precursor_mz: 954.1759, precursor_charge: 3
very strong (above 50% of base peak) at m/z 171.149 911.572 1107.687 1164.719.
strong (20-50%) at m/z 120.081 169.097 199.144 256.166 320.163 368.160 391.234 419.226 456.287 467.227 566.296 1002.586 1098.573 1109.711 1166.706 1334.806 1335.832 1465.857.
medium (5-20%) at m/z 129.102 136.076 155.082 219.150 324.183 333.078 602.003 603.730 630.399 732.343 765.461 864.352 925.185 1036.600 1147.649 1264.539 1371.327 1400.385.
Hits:
* VVGYFVSGC(cam)DPTIMGIGPVPAINGALKK, fairly confident, 90%
Mods: carbamidomethylation on C9 | Monoisotopic mass: 2859.5027 Da | Precursor error: +1.1 ppm | Bonds covered: 11 of 27 | Source protein: 3-ketoacyl-CoA thiolase, mitochondrial (Acaa2, Q8BWT1) | Protein positions: 279-306 | Neutral mass: 2859.506 Da | Order not shown by the fragments: S7-I13, G15-I16, P18-V19, P20-I22, N23-K28
Matched peaks: {"y6": 630.399, "y9": 911.572, "y9^2": 456.287, "y11": 1107.687, "y12": 1164.719, "y14": 1334.806, "y15": 1465.857, "y22^2": 1098.573, "b2": 199.144, "b3": 256.166, "b4": 419.226, "b5": 566.296, "y1-H2O": 129.102, "a2": 171.149, "a4": 391.234, "internal GP": 155.082, "internal PA": 169.097, "internal GYF": 368.160, "internal VGYF": 467.227, "F immonium": 120.081, "Y immonium": 136.076}

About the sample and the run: Source species: Mus musculus. Sample details: strain: CD-1 IGS. Proteolysis was carried out with trypsin. Measured on Orbitrap Fusion.